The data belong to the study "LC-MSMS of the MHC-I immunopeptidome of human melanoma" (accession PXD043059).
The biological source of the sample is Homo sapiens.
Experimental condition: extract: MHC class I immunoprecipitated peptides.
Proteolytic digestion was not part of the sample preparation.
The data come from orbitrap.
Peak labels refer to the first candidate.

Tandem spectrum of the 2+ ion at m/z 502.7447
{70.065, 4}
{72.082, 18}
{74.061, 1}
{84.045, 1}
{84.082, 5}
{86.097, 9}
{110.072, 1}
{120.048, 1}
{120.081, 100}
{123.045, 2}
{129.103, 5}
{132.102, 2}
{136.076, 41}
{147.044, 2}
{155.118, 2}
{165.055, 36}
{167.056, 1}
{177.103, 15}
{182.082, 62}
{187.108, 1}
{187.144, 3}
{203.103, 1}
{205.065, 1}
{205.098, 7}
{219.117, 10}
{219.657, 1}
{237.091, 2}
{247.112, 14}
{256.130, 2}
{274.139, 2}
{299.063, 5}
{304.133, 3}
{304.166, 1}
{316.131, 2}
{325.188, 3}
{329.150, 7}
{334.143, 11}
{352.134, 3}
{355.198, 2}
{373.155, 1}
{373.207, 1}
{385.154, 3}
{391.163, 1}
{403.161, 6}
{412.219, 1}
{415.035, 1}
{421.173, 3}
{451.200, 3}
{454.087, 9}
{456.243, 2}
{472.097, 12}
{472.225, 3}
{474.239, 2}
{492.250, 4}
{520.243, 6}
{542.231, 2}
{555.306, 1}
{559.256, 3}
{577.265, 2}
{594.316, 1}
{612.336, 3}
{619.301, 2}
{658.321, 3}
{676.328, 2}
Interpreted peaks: {"182.082": "y1+", "329.150": "y2+", "247.112": "b2+", "334.143": "b3+", "421.173": "b4+", "520.243": "b5+", "619.301": "b6+", "676.328": "b7+", "316.131": "b3-H2O+", "403.161": "b4-H2O+", "456.243": "b5-CH4SO+", "612.336": "b7-CH4SO+", "658.321": "b7-H2O+", "120.048": "a1+", "219.117": "a2+", "492.250": "a5+", "177.103": "internal GF-CO", "187.108": "internal VS", "205.098": "internal GF", "256.130": "internal VSS-H2O", "274.139": "internal VSS", "304.166": "internal VGF", "373.207": "internal VSSV", "72.082": "V immonium", "120.081": "F immonium", "136.076": "Y immonium"}
Rank 1: M[Oxidation]VSSVVGFY
Confidence in the match: 99%
Modified residues: oxidation on M1; Molecular formula: C46H69N9O14S; Monoisotopic mass: 1003.4685 Da; Mass error: +6.3 ppm; Explained intensity: 70%; Bonds covered: 7 of 8; Order not shown by the fragments: M1-V2